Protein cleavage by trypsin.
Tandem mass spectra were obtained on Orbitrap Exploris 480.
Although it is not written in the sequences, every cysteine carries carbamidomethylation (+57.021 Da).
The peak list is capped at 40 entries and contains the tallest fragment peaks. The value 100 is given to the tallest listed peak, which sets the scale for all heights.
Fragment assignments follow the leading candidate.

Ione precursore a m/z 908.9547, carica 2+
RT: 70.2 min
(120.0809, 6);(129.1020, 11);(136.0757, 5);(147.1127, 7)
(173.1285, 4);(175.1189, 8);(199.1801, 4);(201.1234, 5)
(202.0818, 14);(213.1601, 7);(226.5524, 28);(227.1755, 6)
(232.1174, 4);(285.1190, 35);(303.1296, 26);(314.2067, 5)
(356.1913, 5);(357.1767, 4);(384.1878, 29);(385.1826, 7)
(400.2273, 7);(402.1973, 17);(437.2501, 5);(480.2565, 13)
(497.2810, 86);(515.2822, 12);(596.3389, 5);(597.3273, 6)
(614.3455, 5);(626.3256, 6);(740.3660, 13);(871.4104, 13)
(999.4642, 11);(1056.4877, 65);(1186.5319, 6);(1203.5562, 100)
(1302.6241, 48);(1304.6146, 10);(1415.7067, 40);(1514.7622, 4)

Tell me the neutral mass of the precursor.
1815.895 Da; that is (m/z − 1.00728) times 2.

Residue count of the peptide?
17 residues long.

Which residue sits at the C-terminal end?
Arginine, symbol R.

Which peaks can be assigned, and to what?
175.1189: y1, 400.2273: y4, 497.2810: y5, 626.3256: y6, 740.3660: y7, 871.4104: y8, 999.4642: y9, 1056.4877: y10, 1203.5562: y11, 1302.6241: y12, 1415.7067: y13, 1514.7622: y14, 202.0818: b2, 303.1296: b3, 402.1973: b4, 515.2822: b5, 614.3455: b6, 480.2565: y5-NH3, 1186.5319: y11-NH3, 285.1190: b3-H2O, 384.1878: b4-H2O, 596.3389: b6-H2O, 597.3273: b6-NH3, 173.1285: TV-CO internal, 201.1234: TV internal, 213.1601: VL internal, 314.2067: TVL internal, 120.0809: immonium F

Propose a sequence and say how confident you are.
SNTVLVFGQMNEPPGAR (near certain, 99%)

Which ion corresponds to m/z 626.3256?
m/z 626.3256 corresponds to y6, i.e. the last 6 residues (EPPGAR), charge 1+.

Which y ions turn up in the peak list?
y1, y4, y5, y6, y7, y8, y9, y10, y11, y12, y13 and y14.

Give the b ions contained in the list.
b2, b3, b4, b5 and b6.